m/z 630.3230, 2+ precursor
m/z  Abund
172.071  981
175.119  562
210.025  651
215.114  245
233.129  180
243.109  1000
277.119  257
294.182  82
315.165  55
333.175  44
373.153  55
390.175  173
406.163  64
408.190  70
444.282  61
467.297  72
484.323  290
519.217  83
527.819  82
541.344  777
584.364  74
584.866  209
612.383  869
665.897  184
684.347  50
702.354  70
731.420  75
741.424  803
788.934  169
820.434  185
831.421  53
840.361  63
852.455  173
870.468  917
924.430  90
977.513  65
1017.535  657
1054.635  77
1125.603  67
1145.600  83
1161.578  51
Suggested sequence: (carb)-AGAFEEAGPIVR
Posterior probability: 90%
Competing matches: none
Modified residues: carbamylation on the N-terminus
Chemical formula: C55H86N16O18
Monoisotopic mass: 1258.6306 Da
Backbone bonds with an ion: 9 of 11
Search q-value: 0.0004
Neutral mass: 1258.631 Da
Ions assigned: b3 at 243.109 | b2 at 172.071 | y8 at 870.468 | y6 at 612.383 | y7 at 741.424 | y5 at 541.344 | y9 at 1017.535 | y1 at 175.119 | y4 at 484.323 | internal FE at 277.119 | a3 at 215.114 | y8-H2O at 852.455 | b4 at 390.175 | b5 at 519.217 | y11 at 1145.600 | y4-NH3 at 467.297 | internal FEE at 406.163

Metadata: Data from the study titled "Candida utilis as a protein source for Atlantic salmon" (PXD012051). Sample origin: Salmo salar. Atlantic salmon were fed a fishmeal control diet or diets with soybean meal and/or Candida utilis yeast to study distal intestine responses and plasma proteome changes. Plasma from four fish per diet (fishmeal, soybean meal, soybean meal plus 200 g/kg C. utilis, fishmeal plus 200 g/kg C. utilis) was sampled after 30 days of feeding and analysed by label-free proteomics. Conditions of this sample: material: blood plasma. Digestion: trypsin. Instrument used: Q Exactive.